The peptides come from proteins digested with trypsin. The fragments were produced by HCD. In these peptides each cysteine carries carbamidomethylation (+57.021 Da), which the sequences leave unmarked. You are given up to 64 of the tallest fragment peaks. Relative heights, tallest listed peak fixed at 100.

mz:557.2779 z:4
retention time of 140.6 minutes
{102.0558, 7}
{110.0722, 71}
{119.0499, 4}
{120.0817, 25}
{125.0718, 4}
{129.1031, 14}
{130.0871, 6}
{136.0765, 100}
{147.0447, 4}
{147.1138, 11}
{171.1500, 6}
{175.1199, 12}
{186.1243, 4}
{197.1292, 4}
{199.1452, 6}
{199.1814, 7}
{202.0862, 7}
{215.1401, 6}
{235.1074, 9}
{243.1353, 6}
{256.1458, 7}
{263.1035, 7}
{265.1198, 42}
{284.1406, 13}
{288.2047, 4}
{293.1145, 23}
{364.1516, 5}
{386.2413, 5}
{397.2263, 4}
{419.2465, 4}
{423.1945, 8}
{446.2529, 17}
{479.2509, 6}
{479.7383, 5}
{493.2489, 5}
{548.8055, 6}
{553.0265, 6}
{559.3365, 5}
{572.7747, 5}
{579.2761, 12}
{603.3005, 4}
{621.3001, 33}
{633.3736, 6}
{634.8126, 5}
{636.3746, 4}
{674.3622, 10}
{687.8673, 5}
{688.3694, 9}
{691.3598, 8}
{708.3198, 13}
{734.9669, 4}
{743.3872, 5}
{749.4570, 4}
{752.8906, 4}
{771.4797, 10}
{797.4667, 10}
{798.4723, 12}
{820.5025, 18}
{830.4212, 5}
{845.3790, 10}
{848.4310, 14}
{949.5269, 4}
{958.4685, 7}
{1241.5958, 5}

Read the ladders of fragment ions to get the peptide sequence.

For precursor m/z 557.2779 and charge 4+: neutral mass 2225.082 Da.

The y series is read from the C-terminus and starts from water plus a proton (19.018):
y1 175.1199: +156.1021 = R
y2 288.2047: +113.0848 = L/I
y3 419.2465: +131.0418 = M
y4 579.2761: +160.0296 = C(+57.02)
y5 708.3198: +129.0437 = E
y6 845.3790: +137.0592 = H
y7 958.4685: +113.0895 = L/I
y9 1241.5958: +283.1273 = possibly P + W (order not shown)
Going from the last y ion to the whole peptide (MH+): 984.49 = an unread stretch

b series, read from the N-terminus, starting from a proton (1.007):
b? 446.2529: +445.2456 = an unread stretch
b? 559.3365: +113.0836 = L/I
b? 674.3622: +115.0257 = D
b? 848.4310: +174.0688 = perhaps S + S

Given the precursor mass, the b ion at 848.4310 and the y ion at 1241.5958 break bonds that are 137.07 apart: H

Sequence with mass gaps: [445.2456 Da]LD[174.0688 Da]H[283.1273 Da]LHECMLR. I and L are not distinguished.

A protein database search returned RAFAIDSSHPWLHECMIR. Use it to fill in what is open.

445.2456 Da is RAFA, whose residues add up to 445.244.
174.0688 Da is SS, whose residues add up to 174.064.
283.1273 Da is PW, whose residues add up to 283.132.
The peptide's calculated mass is 2225.062 Da.

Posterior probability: 0.99
Labelled peaks: y1 175.1199, y2 288.2047, y3 419.2465, y4 579.2761, y5 708.3198, y6 845.3790, y6++ 423.1945, y7 958.4685, y7++ 479.7383, y8++ 572.7747, y9 1241.5958, y9++ 621.3001, b4 446.2529, b5 559.3365, b6 674.3622, b8 848.4310, b9++ 493.2489, b11++ 634.8126, b12++ 691.3598, b7-H2O 743.3872, b8-H2O 830.4212, int(PW-CO) 256.1458, int(PW) 284.1406, int(PWL) 397.2263, imm E 102.0558, imm H 110.0722, imm F 120.0817